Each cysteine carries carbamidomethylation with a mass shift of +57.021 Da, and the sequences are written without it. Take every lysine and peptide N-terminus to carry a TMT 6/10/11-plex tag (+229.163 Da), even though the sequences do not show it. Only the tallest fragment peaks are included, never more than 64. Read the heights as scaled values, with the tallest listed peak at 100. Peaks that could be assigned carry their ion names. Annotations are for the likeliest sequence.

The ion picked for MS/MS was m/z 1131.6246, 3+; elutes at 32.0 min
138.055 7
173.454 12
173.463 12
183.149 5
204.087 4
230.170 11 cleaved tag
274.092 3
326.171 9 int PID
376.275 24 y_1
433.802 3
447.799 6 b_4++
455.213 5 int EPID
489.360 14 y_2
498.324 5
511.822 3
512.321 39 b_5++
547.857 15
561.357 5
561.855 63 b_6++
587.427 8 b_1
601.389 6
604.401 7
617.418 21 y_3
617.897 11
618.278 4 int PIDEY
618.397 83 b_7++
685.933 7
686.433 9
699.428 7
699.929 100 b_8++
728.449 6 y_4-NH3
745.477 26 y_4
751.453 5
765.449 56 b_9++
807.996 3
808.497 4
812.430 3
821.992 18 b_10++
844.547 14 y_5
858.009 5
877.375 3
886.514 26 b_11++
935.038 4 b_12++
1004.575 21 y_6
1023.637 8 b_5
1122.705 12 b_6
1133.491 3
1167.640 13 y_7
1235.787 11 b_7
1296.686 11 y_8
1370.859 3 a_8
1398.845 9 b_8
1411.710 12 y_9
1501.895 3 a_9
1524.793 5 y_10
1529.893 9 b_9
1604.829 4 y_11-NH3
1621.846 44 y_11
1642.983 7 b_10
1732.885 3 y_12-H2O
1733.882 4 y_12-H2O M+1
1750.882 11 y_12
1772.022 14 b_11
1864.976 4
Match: KHGLEVIYMIEPIDEYCVQQLK
Estimated confidence: 99%
Theoretical neutral mass: 3391.8492 Da
Precursor mass error: +0.8 ppm
Intensity explained: 83%
Bonds covered: 19 of 21
Measured neutral mass: 3391.852 Da
Residues the ladder does not order: H2-L4

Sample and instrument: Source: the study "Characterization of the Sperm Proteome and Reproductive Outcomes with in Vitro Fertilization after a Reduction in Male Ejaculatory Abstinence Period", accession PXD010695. The sample analysed here came from Homo sapiens. The sample: material: sperm from semen; clinical group: normal. Proteolysis was carried out with trypsin. Fragmentation: HCD; instrument: Orbitrap Fusion.